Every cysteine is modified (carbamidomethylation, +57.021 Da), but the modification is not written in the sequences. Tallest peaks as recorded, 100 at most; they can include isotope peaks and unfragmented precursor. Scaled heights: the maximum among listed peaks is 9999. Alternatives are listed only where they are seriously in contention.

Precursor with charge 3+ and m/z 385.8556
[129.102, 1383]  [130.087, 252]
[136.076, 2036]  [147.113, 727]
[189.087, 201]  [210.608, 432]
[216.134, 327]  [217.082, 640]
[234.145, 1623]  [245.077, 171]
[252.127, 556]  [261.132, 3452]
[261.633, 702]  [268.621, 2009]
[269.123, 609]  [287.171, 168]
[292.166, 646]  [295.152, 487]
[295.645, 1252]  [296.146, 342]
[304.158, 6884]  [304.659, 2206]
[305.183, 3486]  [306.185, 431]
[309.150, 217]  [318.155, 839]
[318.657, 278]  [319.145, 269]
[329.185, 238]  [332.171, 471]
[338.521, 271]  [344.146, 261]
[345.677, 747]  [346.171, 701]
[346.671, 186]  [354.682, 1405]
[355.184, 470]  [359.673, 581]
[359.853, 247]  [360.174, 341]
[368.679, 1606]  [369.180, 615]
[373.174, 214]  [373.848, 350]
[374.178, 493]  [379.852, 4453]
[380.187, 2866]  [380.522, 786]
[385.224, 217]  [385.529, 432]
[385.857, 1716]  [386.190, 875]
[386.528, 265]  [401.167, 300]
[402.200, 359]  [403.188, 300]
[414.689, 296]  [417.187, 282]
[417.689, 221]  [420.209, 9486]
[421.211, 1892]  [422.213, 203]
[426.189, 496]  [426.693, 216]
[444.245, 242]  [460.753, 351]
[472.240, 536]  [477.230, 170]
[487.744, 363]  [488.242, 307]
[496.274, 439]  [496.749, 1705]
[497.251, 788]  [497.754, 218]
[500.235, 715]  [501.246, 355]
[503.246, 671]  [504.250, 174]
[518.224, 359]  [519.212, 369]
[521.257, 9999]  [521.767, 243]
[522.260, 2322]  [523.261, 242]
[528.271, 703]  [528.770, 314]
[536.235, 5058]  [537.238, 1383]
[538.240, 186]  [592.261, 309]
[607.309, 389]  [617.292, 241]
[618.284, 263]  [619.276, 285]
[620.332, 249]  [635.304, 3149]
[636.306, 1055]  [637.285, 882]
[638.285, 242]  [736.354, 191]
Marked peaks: 147.113 y1 +K, 234.145 y2 +S, 305.183 y3 +A, 420.209 y4 +D, 210.608 y4 2+, 521.257 y5 +T, 261.132 y5 2+, 496.749 y9 2+, 292.166 b2 +YK, 536.235 b4 +ED, 268.621 b4 2+, 635.304 b5 +V, 318.155 b5 2+, 736.354 b6 +T, 368.679 b6 2+, 426.189 b7 2+ +D, 129.102 y1-H2O, 130.087 y1-NH3, 216.134 y2-H2O, 287.171 y3-H2O, 402.200 y4-H2O, 503.246 y5-H2O, 252.127 y5-H2O 2+, 487.744 y9-H2O 2+, 518.224 b4-H2O, 519.212 b4-NH3, 617.292 b5-H2O, 309.150 b5-H2O 2+, 359.673 b6-H2O 2+, 417.187 b7-H2O 2+, 607.309 a5, 379.852 prec-H2O 3+, 385.857 prec 3+, 189.087 internal TD-CO, 217.082 internal TD, 245.077 internal ED, 344.146 internal EDV, 373.174 internal KED, 472.240 internal KEDV, 136.076 imm. Y, 261.633 y5 2+ M+1, 269.123 b4 2+ M+1, 306.185 y3 M+1, 318.657 b5 2+ M+1, 360.174 b6-H2O 2+ M+1, 369.180 b6 2+ M+1, 380.187 prec-H2O 3+ M+1, 380.522 prec-H2O 3+ M+2, 386.190 prec 3+ M+1, 386.528 prec 3+ M+2, 417.689 b7-H2O 2+ M+1, 421.211 y4 M+1, 422.213 y4 M+2, 426.693 b7 2+ M+1, 488.242 y9-H2O 2+ M+1, 497.251 y9 2+ M+1, 497.754 y9 2+ M+2, 504.250 y5-H2O M+1, 522.260 y5 M+1, 523.261 y5 M+2, 537.238 b4 M+1, 538.240 b4 M+2, 636.306 b5 M+1
Rank 1: YKEDVTDASK [0.99]
Molecular formula: C49H78N12O20
Calculated mass: 1154.5455 Da
Precursor neutral mass: 1154.545 Da
Order not fixed by the main ion series: E3-D4

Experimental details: Sample details: run type: standard. Ion dissociation was performed by HCD. Source: synthetic peptides.